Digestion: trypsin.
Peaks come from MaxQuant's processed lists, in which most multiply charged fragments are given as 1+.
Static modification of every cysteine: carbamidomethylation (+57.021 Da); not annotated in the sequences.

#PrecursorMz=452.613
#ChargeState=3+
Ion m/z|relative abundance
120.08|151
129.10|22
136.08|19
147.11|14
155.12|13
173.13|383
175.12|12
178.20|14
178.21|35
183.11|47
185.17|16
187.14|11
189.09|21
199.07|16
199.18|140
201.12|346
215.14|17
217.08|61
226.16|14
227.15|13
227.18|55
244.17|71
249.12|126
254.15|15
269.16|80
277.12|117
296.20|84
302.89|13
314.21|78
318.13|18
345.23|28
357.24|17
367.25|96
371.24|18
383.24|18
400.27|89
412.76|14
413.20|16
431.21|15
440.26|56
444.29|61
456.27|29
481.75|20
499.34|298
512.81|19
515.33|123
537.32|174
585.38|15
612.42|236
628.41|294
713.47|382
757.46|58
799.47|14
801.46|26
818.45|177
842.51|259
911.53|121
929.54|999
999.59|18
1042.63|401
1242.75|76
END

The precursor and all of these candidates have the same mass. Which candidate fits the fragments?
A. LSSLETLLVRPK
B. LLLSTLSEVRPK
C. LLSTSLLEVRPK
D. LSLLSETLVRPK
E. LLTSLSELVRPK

Select D (LSLLSETLVRPK).

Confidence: 0.99
Peak annotations:
- 147.11: y1
- 244.17: y2
- 400.27: y3
- 499.34: y4
- 612.42: y5
- 713.47: y6
- 357.24: y6++
- 842.51: y7
- 929.54: y8
- 1042.63: y9
- 1242.75: y11
- 201.12: b2
- 314.21: b3
- 129.10: y1-H2O
- 226.16: y2-H2O
- 383.24: y3-NH3
- 412.76: y7-H2O++
- 911.53: y8-H2O
- 456.27: y8-H2O++
- 512.81: y9-H2O++
- 183.11: b2-H2O
- 296.20: b3-H2O
- 173.13: a2
- 187.14: int(TL-CO)
- 189.09: int(SE-CO)
- 199.07: int(SE-H2O)
- 199.18: int(LL-CO)
- 215.14: int(TL)
- 217.08: int(SE)
- 227.18: int(LL)
- 318.13: int(SET)
- 431.21: int(LSET)